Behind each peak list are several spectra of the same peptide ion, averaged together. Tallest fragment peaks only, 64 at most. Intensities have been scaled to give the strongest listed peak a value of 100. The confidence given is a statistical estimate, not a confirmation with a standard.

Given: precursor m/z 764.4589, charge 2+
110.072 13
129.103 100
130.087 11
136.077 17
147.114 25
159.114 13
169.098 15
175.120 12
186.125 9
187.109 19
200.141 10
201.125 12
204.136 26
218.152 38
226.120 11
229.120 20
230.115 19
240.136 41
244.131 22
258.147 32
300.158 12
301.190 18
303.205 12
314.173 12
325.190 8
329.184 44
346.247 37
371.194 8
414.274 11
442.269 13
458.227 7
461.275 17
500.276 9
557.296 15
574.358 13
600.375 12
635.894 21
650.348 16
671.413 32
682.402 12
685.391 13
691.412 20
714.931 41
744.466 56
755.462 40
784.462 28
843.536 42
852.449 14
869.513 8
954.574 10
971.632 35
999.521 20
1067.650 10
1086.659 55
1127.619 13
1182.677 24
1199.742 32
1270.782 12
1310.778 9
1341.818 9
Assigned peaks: 147.114 = y1 +K; 218.152 = y2 +A; 346.247 = y3 +K; 461.275 = y4 +D; 574.358 = y5 +L; 744.466 = y7 +GL; 843.536 = y8 +V; 971.632 = y9 +K; 1086.659 = y10 +D; 1199.742 = y11 +L; 600.375 = y11 2+; 1270.782 = y12 +A; 635.894 = y12 2+; 1341.818 = y13 +A; 671.413 = y13 2+; 714.931 = y14 2+ +S; 187.109 = b2 +VS; 258.147 = b3 +A; 329.184 = b4 +A; 442.269 = b5 +L; 557.296 = b6 +D; 685.391 = b7 +K; 784.462 = b8 +V; 954.574 = b10 +GL; 1067.650 = b11 +L; 1182.677 = b12 +D; 1310.778 = b13 +K; 691.412 = b14 2+ +A; 129.103 = y1-H2O; 130.087 = y1-NH3; 200.141 = y2-H2O; 201.125 = y2-NH3; 169.098 = b2-H2O; 240.136 = b3-H2O; 682.402 = b14-H2O 2+; 159.114 = a2; 301.190 = a4; 414.274 = a5; 755.462 = precursor-H2O 2+; 229.120 = internal LD; 230.115 = internal SAA; 244.131 = internal DK; 300.158 = internal ALD; 371.194 = internal AALD
First choice: VSAALDKVGLLDKAK [near certain, 99%]
Monoisotopic mass: 1526.9032 Da
Explained intensity: 84%
Bonds covered: 13 of 14
Residues whose order the peaks leave open: G9-L10

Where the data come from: Derived from Escherichia coli. Fragmentation mode: HCD.